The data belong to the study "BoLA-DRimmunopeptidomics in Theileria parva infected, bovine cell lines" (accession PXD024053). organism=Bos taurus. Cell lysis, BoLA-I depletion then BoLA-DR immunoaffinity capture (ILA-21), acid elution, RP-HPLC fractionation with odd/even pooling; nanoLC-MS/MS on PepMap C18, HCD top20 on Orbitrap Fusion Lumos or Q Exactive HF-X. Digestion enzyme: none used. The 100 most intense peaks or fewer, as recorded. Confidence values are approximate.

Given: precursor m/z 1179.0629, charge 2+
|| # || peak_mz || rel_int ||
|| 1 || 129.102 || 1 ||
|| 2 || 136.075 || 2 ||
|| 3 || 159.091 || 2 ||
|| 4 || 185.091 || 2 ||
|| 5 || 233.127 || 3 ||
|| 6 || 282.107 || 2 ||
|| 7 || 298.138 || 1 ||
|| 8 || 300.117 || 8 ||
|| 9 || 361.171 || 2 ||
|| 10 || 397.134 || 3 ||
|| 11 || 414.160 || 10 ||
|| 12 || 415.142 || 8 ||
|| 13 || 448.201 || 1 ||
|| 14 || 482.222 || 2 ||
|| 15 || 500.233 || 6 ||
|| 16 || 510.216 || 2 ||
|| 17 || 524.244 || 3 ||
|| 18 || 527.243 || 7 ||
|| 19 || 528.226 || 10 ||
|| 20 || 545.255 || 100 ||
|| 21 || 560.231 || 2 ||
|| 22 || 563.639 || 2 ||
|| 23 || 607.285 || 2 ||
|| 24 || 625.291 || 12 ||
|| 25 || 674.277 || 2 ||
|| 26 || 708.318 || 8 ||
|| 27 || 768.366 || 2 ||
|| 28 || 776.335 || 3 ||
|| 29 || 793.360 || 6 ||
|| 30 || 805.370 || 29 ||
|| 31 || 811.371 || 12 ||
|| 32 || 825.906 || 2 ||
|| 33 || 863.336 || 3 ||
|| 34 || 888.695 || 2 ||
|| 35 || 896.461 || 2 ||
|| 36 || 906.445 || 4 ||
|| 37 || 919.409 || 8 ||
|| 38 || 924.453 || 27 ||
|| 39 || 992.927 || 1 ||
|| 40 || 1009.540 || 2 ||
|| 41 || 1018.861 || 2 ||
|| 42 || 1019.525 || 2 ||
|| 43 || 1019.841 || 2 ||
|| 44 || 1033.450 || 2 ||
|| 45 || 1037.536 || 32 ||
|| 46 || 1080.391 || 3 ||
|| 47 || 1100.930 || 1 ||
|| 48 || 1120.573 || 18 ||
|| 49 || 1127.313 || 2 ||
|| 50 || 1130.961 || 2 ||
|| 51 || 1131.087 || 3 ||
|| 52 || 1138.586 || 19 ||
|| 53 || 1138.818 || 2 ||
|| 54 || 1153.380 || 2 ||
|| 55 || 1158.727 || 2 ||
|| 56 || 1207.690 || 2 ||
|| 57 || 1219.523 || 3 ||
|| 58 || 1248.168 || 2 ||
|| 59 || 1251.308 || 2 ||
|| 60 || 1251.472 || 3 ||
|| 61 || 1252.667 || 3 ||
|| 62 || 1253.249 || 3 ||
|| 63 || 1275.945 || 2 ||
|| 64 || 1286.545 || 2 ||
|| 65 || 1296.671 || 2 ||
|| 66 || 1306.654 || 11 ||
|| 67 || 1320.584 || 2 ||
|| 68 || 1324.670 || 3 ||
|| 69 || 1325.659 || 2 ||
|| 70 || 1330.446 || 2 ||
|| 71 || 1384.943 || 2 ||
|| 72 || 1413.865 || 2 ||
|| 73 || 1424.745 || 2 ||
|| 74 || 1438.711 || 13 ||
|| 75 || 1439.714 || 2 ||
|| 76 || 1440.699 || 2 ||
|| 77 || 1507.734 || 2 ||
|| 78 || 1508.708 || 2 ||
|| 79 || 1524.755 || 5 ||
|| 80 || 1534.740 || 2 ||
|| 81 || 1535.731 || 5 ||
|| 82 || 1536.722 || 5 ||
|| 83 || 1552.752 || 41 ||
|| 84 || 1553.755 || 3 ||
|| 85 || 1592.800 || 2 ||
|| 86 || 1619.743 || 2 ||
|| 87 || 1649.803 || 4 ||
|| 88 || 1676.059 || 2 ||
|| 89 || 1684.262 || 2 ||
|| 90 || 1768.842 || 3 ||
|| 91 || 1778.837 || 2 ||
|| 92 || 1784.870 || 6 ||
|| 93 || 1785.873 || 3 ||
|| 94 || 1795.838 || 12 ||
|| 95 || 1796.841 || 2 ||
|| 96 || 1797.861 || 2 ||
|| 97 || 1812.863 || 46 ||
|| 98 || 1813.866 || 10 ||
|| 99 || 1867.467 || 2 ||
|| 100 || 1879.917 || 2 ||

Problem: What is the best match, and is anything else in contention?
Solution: {"ADISHTWLLTWNNPYPSDNL": "firm"}

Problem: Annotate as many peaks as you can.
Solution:
* 545.255 = y5
* 1812.863 = b15
* 1552.752 = b13
* 1037.536 = b9
* 805.370 = y7
* 924.453 = b8
* 1138.586 = b10
* 1120.573 = b10-H2O
* 1438.711 = b12
* 811.371 = b7
* 1795.838 = b15-NH3
* 625.291 = b6
* 1306.654 = b11-H2O
* 528.226 = y5-NH3
* 414.160 = internal-PSDN
* 1813.866 = b15 M+1
* 919.409 = y8
* 708.318 = y6
* 300.117 = internal-PSD
* 527.243 = y5-H2O
* 793.360 = b7-H2O
* 1784.870 = a15
* 1535.731 = b13-NH3
* 1536.722 = b13-NH3 M+1
* 1524.755 = a13
* 906.445 = b8-H2O
* 1649.803 = b14
* 1553.755 = b13 M+1
* 1785.873 = a15 M+1
* 1219.523 = y10
* 1324.670 = b11
* 524.244 = b5
* 1320.584 = y11
* 282.107 = internal-PSD-H2O
* 1534.740 = b13-H2O
* 1796.841 = b15-NH3 M+1
* 1019.525 = b9-H2O
* 159.091 = imm(W)
* 607.285 = b6-H2O
* 185.091 = internal-PS
* 768.366 = b13-NH3++
* 361.171 = y3
* 1033.450 = y9
* 1009.540 = a9
* 674.277 = internal-PYPSDN
* 896.461 = a8
* 1296.671 = a11
* 560.231 = internal-PYPSD
* 1439.714 = b12 M+1
* 136.075 = imm(Y)
* 448.201 = y4